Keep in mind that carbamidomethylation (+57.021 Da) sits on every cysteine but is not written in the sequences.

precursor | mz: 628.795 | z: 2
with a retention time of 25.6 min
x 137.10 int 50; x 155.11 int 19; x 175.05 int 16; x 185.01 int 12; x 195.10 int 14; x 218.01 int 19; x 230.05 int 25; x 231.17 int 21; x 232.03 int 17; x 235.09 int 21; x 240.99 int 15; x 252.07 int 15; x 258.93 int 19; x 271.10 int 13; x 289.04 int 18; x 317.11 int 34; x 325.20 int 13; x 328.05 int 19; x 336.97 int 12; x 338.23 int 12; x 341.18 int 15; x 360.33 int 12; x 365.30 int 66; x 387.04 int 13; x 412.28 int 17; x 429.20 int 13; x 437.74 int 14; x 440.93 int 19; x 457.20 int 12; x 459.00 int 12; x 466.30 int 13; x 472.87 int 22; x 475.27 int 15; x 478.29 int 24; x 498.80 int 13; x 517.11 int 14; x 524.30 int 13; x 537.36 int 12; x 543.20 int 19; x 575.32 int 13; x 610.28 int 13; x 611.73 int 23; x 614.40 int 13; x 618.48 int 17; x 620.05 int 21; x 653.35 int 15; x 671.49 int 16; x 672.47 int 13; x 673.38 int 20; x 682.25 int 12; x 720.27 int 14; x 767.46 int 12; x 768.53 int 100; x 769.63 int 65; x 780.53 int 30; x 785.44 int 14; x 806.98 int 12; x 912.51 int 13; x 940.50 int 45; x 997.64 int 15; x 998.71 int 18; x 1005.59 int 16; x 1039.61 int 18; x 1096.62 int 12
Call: CGVCNEATPIK[Label:13C(6)15N(2)] (confidence 99%)
Mods: a heavy SILAC label on K11
Backbone bonds with an ion: 8 of 10
Source protein: Type 1 phosphatidylinositol 4,5-bisphosphate 4-phosphatase (PIP4P1, Q86T03)
Protein's organism: Homo sapiens
Order taken from the database: N5-E6, P9-I10
Annotation: 155.11 y(1), 365.30 y(3), 466.30 y(4), 537.36 y(5), 780.53 y(7), 940.50 y(8), 1039.61 y(9), 1096.62 y(10), 218.01 b(2), 317.11 b(3), 720.27 b(6), 137.10 y(1)-H2O, 620.05 parent-H2O^2

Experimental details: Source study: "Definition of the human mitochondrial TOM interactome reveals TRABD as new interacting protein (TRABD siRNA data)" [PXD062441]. Species sampled: Homo sapiens. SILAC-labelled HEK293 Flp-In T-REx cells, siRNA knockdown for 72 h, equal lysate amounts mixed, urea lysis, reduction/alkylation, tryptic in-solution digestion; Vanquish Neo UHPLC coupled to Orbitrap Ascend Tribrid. Sample conditions: strain: HEK293 Flp-In T-REx; material: whole cell lysate; medium: SILAC DMEM high glucose with 10% dialyzed FBS; time: 72 h after siRNA transfection; silac mix: TRABD siRNA versus non-targeting siRNA. Digestion protease: trypsin. Mass spectrometer: Orbitrap Ascend. Fragmentation method: HCD. The fragment scans are low resolution (about ±0.5 m/z).